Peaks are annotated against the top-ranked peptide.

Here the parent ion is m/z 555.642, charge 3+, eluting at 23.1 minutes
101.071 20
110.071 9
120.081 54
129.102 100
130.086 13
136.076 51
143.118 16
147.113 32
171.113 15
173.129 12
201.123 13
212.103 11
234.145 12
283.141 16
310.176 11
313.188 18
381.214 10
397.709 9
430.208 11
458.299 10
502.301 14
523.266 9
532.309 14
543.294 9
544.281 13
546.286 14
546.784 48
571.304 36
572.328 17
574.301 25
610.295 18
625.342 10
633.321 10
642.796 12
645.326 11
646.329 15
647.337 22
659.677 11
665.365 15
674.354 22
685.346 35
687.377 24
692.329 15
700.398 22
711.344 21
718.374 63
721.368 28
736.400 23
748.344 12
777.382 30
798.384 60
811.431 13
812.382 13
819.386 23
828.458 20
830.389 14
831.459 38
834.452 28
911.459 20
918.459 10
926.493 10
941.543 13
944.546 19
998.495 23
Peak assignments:
ion	m/z
y1	147.113
y4	532.309
y5	647.337
y6	718.374
y7	831.459
y8	944.546
y12++	687.377
b5	574.301
b6	721.368
b7	834.452
y1-H2O	129.102
y1-NH3	130.086
internal PNA	283.141
internal PNAF	430.208
internal PNAFL	543.294
imm(Q)	101.071
imm(F)	120.081
imm(Y)	136.076
Peptide: KYPNAFLIADQKEK 0.99
Molecular formula: C77H121N19O22
Intensity explained: 41%
Backbone bonds with an ion: 8 of 13
Protein: Sporulation domain-containing protein (Celly_1855, F0RCI1)
Residues: 110-123
Likely interfering peptide: GLLQQNPTLK (2+), giving b2 171.113, y4 458.299, y6 700.398, y7 828.458, y8 941.543

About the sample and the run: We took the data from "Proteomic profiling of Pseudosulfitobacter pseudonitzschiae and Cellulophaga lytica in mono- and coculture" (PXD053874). Organisms in this study: Cellulophaga lytica and Pseudosulfitobacter pseudonitzschiae. Conditions of this sample: material: cells from agar colonies; medium: RMAR agar (1.2% agar). The protein sample was treated with trypsin for digestion. Instrument and fragmentation method: Orbitrap Exploris 480, HCD.